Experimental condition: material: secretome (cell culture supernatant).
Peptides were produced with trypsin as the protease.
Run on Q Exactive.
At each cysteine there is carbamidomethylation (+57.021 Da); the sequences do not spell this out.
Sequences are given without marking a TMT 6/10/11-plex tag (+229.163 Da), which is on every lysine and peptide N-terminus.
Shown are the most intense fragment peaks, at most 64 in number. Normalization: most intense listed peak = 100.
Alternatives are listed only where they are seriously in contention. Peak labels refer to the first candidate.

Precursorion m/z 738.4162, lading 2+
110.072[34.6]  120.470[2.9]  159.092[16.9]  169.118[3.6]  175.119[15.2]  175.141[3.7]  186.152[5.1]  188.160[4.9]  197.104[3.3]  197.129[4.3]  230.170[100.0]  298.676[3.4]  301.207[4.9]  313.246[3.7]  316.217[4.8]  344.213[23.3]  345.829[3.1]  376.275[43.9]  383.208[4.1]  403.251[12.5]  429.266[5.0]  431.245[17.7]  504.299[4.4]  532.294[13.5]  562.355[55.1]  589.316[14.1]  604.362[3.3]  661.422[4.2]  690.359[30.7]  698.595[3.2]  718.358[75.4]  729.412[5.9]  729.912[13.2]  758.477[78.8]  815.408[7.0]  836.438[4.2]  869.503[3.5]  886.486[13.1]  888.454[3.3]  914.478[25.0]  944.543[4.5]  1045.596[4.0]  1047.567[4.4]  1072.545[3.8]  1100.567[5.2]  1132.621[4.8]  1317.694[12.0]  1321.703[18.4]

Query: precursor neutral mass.
Computed: 1474.818 Da. Method: (m/z − 1.00728) × 2.

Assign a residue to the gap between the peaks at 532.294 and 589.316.
A residue mass of 57.021, that of glycine (G), matches the observed gap of 57.022.

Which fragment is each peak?
159.092 immonium W, 197.129 internal PV, 230.170 tag ion, 316.217 a1, 344.213 b1, 376.275 y1, 383.208 internal PVW, 403.251 a2, 431.245 b2, 504.299 a3, 532.294 b3, 562.355 y2, 589.316 b4, 661.422 y3, 690.359 a5, 718.358 b5, 729.412 precursor-H2O 2+, 758.477 y4, 815.408 b6, 869.503 y5-H2O, 886.486 a7, 914.478 b7, 944.543 y6, 1045.596 y7, 1100.567 b8, 1132.621 y8

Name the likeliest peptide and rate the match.
NSTGEPVWK, 99%

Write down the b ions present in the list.
b1, b2, b3, b4, b5, b6, b7 and b8.